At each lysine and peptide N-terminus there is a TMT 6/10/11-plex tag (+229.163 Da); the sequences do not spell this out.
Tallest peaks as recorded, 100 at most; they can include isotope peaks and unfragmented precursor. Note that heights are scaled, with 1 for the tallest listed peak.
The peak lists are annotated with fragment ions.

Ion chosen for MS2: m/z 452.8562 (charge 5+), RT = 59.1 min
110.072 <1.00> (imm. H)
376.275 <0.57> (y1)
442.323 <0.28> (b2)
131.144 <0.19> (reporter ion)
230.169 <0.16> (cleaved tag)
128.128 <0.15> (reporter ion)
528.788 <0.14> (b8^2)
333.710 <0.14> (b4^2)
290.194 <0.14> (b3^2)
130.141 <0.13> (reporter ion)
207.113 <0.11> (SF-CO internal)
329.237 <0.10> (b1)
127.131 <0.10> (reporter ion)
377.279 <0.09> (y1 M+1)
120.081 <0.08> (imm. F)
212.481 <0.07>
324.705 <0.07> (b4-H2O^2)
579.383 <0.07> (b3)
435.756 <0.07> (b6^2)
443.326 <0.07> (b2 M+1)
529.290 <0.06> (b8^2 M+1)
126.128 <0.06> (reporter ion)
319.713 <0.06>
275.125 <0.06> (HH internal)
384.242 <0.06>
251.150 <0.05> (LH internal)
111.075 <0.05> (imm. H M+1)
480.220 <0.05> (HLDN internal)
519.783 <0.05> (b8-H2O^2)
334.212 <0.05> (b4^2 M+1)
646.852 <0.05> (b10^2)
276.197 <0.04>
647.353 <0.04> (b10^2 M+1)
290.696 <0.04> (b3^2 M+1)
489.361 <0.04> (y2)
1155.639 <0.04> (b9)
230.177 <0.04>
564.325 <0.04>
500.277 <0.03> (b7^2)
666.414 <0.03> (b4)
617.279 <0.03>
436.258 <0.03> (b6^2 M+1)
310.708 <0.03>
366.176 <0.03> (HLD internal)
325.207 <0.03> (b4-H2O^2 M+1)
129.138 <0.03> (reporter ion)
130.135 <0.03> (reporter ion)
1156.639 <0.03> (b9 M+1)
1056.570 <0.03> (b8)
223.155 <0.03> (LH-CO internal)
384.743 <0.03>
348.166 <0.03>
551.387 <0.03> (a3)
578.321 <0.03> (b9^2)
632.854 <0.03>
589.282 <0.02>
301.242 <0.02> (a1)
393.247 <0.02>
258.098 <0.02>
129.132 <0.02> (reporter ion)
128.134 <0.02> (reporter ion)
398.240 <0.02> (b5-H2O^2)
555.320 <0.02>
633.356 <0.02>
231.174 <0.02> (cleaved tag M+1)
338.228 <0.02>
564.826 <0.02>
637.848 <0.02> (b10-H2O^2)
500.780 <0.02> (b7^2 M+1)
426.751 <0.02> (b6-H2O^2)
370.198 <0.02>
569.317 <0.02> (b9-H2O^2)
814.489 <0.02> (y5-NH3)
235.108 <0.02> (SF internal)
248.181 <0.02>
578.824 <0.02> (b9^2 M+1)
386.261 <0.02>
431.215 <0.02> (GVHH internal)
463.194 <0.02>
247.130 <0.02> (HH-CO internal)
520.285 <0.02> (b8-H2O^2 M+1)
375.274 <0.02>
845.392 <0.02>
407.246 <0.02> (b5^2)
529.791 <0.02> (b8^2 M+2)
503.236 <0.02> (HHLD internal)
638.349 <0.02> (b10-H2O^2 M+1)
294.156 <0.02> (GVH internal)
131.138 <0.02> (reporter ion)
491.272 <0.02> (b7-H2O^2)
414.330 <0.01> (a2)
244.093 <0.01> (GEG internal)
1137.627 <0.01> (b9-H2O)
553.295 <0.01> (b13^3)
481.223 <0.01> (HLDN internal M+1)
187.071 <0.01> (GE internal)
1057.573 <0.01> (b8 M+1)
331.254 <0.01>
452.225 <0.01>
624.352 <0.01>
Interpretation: VLHSFGEGVHHLDNLK, 0.99
Molecular formula: C97[13C]8H164N26[15N]2O27
Theoretical neutral mass: 2259.2530 Da
Error: -3.7 ppm
Neutral mass: 2259.245 Da
Order taken from the database: H11-D13

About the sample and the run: Derived from Equus caballus. Snap-frozen gluteus medius lysed in RIPA with protease inhibitors, FASP trypsin digestion, TMT11 labelling, fractionation, 125 min PepMap RSLC nanoLC, Q Exactive HF-X, top-20 HCD (120k MS1, 45k MS2). Experimental condition: strain: Thoroughbred; material: gluteus medius muscle; mixed groups: 5 RER-susceptible and 5 control horses in one TMT11 multiplex. Protein cleavage by trypsin.